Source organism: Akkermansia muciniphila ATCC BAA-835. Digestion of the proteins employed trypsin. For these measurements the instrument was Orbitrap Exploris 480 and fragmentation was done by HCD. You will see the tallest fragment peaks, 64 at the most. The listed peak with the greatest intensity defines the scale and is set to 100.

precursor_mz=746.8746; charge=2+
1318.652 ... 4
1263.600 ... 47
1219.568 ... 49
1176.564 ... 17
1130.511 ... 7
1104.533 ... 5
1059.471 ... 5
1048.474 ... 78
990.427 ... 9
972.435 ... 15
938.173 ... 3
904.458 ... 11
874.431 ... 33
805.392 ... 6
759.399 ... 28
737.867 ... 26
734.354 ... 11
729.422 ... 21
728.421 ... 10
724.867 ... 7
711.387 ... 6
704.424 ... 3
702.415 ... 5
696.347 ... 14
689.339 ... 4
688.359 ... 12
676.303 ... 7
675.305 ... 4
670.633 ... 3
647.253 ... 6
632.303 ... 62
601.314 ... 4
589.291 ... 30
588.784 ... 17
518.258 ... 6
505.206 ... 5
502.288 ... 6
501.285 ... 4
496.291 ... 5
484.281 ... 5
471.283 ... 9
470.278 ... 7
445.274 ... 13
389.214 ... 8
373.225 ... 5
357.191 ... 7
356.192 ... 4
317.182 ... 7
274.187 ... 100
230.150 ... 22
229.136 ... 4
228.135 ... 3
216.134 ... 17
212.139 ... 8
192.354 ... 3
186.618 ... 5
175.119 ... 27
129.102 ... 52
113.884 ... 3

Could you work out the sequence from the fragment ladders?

The precursor, m/z 746.8746 with charge state 2+, has neutral mass 1491.735 Da.

y ladder, starting at 19.018 for water plus a proton, read from the C-terminus:
y1 175.119: +156.101 = R
y2 274.187: +99.068 = V
y3 389.214: +115.027 = D
y4 518.258: +129.044 = E
y5 589.291: +71.033 = A
y6 688.359: +99.068 = V
y7 759.399: +71.040 = A
y8 874.431: +115.032 = D
y ion 1048.474: +174.043 = a mass that would fit A + C
y ion 1176.564: +128.090 = K
y ion 1263.600: +87.036 = S
Step from the final y ion to the whole peptide (MH+): 229.14 = a mass that would fit K + T

b series, N-terminal end first, starting from the mass of a proton (1.007):
b2 230.150: +229.143 = a mass that would fit K + T
b3 317.182: +87.032 = S
b4 445.274: +128.092 = K
b6 734.354: +289.080 = a mass that would fit C + W
b7 805.392: +71.038 = A
b8 904.458: +99.066 = V
b10 1104.533: +200.075 = a mass that would fit A + E, or C + P
b11 1219.568: +115.035 = D
b12 1318.652: +99.084 = V
MH+ - H2O - last b ion: 156.08 = R

Reading, N- to C-terminus: (229.143 Da)SK(174.043 Da)DAVAEDVR (unresolved stretches are given as masses).

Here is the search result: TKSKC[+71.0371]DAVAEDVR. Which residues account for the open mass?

- TK: calculated 229.143, observed 229.143
- C[+71.0371]: calculated 174.046, observed 174.043
Calculated mass 1491.735 Da; observed 1491.735 Da.

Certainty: probable, 90%
Matched peaks: 175.119: y1, 212.139: b2-H2O, 216.134: KS internal, 230.150: b2, 274.187: y2, 317.182: b3, 389.214: y3, 445.274: b4, 505.206: SKC[+71.0371]D internal, 518.258: y4, 588.784: y10^2+, 589.291: y5, 601.314: b5-H2O, 632.303: y11^2+, 688.359: y6, 696.347: y12^2+, 734.354: b6, 737.867: p-H2O^2+, 759.399: y7, 805.392: b7, 874.431: y8, 904.458: b8, 1048.474: y9, 1104.533: b10, 1176.564: y10, 1219.568: b11, 1263.600: y11, 1318.652: b12